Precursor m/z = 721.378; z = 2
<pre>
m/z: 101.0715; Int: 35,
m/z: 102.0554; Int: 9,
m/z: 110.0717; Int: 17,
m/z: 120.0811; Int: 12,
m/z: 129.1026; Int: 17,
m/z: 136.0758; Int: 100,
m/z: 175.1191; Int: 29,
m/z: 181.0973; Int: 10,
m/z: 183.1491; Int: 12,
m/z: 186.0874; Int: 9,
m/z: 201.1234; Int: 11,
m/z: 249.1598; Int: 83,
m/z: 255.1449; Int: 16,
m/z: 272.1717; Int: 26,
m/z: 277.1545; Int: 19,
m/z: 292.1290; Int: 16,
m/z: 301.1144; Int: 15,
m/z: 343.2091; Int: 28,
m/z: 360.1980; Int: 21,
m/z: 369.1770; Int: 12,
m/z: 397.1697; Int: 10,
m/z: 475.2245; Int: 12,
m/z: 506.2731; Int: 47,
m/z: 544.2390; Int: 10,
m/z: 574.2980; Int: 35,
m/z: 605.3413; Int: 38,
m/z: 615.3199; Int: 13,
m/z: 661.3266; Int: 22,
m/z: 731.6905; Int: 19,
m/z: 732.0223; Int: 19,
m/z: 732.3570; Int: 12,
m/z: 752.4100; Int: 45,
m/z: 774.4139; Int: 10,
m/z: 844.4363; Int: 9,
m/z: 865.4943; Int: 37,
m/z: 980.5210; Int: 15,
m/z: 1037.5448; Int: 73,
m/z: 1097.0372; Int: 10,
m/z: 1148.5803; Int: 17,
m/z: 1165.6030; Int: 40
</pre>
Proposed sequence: LYQGDLFVYAPR
Certainty: very strong
Monoisotopic mass: 1440.7402 Da | Intensity explained: 74% | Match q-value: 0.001 | From protein: Phytanoyl-CoA dioxygenase family protein (FRAAL6244, Q0RCF8) | Location: 19-30 | Measured neutral mass: 1440.741 Da | Stretches of unproven order: L1-Y2
Fragment matches:
<pre>
m/z: 101.0715; Int: 35 "Imm-Q",
m/z: 102.0554; Int: 9 "?",
m/z: 110.0717; Int: 17 "?",
m/z: 120.0811; Int: 12 "Imm-F",
m/z: 129.1026; Int: 17 "?",
m/z: 136.0758; Int: 100 "Imm-Y",
m/z: 175.1191; Int: 29 "y1+",
m/z: 181.0973; Int: 10 "?",
m/z: 183.1491; Int: 12 "?",
m/z: 186.0874; Int: 9 "internal QG",
m/z: 201.1234; Int: 11 "?",
m/z: 249.1598; Int: 83 "a2+",
m/z: 255.1449; Int: 16 "y2-NH3+",
m/z: 272.1717; Int: 26 "y2+",
m/z: 277.1545; Int: 19 "b2+",
m/z: 292.1290; Int: 16 "internal YQ",
m/z: 301.1144; Int: 15 "internal QGD",
m/z: 343.2091; Int: 28 "y3+",
m/z: 360.1980; Int: 21 "?",
m/z: 369.1770; Int: 12 "?",
m/z: 397.1697; Int: 10 "?",
m/z: 475.2245; Int: 12 "?",
m/z: 506.2731; Int: 47 "y4+",
m/z: 544.2390; Int: 10 "?",
m/z: 574.2980; Int: 35 "y10-H2O++",
m/z: 605.3413; Int: 38 "y5+",
m/z: 615.3199; Int: 13 "?",
m/z: 661.3266; Int: 22 "?",
m/z: 731.6905; Int: 19 "?",
m/z: 732.0223; Int: 19 "?",
m/z: 732.3570; Int: 12 "?",
m/z: 752.4100; Int: 45 "y6+",
m/z: 774.4139; Int: 10 "?",
m/z: 844.4363; Int: 9 "?",
m/z: 865.4943; Int: 37 "y7+",
m/z: 980.5210; Int: 15 "y8+",
m/z: 1037.5448; Int: 73 "y9+",
m/z: 1097.0372; Int: 10 "?",
m/z: 1148.5803; Int: 17 "y10-NH3+",
m/z: 1165.6030; Int: 40 "y10+"
</pre>

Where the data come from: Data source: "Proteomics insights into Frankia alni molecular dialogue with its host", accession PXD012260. Sample source (organism): Frankia alni ACN14a. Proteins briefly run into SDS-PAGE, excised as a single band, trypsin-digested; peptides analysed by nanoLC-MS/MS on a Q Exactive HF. Protein digestion was performed with trypsin.